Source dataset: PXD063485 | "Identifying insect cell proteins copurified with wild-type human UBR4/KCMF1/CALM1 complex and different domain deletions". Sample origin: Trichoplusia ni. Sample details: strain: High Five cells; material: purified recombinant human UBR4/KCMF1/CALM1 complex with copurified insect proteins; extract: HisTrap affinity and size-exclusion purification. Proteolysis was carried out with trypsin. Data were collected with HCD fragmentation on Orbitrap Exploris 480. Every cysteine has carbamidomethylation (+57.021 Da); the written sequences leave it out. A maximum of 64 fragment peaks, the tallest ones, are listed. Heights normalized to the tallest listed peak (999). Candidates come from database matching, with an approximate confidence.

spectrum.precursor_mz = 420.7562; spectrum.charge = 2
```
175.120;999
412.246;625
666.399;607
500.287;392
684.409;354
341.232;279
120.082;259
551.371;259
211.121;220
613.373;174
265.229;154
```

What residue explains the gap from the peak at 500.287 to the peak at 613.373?
The step is 113.086; leucine or isoleucine (L/I) has residue mass 113.084 and matches it.

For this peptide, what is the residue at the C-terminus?
Arginine, i.e. R.

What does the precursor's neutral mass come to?
Neutral mass = 2 × (m/z − 1.00728) = 839.498 Da.

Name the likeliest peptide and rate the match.
RALPLDR (high, 99%)

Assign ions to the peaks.
ion	m/z
y1	175.120
b2-NH3	211.121
b3	341.232
parent-NH3(2+)	412.246
y4	500.287
b5	551.371
y5	613.373
b6	666.399
y6	684.409

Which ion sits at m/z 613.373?
The peak at m/z 613.373 is y5: the last 5 residues (LPLDR), charge 1+.

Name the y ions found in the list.
y1, y4, y5 and y6.